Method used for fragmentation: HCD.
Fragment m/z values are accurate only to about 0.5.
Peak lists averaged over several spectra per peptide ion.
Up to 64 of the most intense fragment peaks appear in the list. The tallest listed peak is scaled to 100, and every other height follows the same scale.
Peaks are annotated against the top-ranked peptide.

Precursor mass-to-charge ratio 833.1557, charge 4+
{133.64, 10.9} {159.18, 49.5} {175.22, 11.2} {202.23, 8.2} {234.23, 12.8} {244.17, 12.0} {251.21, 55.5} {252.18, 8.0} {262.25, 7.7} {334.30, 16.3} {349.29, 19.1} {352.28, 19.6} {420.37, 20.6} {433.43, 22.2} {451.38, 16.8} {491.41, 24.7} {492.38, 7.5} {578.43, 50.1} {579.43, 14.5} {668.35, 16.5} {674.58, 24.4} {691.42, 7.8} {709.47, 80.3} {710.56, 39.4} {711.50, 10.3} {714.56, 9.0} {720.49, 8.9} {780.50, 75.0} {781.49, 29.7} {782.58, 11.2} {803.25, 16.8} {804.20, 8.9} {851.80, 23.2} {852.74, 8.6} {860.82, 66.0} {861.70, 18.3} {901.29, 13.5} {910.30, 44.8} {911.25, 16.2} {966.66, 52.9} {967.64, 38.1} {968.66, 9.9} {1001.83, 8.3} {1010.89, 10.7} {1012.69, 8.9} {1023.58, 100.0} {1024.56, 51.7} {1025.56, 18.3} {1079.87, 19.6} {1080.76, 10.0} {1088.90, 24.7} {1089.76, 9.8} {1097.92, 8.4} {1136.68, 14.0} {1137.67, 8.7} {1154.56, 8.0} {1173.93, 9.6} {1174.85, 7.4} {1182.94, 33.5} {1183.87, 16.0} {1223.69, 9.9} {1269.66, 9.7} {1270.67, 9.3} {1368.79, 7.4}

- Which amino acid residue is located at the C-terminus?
  R, that is, arginine.

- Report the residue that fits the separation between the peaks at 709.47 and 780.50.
  The observed gap, 71.03, agrees with the residue mass of alanine (A), 71.04.

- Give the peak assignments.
  175.22 is y1 | 262.25 is y2 | 349.29 is y3 | 420.37 is y4 | 491.41 is y5 | 578.43 is y6 | 709.47 is y7 | 780.50 is y8 | 966.66 is y9 | 1023.58 is y10 | 1136.68 is y11 | 1223.69 is y12 | 251.21 is b2 | 352.28 is b3 | 451.38 is b4 | 1012.69 is b9 | 803.25 is b14^2 | 860.82 is b15^2 | 910.30 is b16^2 | 1010.89 is b18^2 | 1097.92 is b20^2 | 1154.56 is b21^2 | 1182.94 is b22^2 | 244.17 is y2-H2O | 691.42 is y7-H2O | 334.30 is b3-H2O | 433.43 is b4-H2O | 901.29 is b16-H2O^2 | 1001.83 is b18-H2O^2 | 1088.90 is b20-H2O^2 | 1173.93 is b22-H2O^2 | 159.18 is imm(W) | 492.38 is y5 13C | 579.43 is y6 13C | 710.56 is y7 13C | 781.49 is y8 13C | 967.64 is y9 13C | 1024.56 is y10 13C | 1137.67 is y11 13C

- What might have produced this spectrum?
  LHTVPLVDHPFYGQDVNSSSLGWAMSAASSR
Match confidence: confident, 99%

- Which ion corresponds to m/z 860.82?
  Ion: b15^2. m/z: 860.82. Corresponds to the first 15 residues (LHTVPLVDHPFYGQD), charge 2+.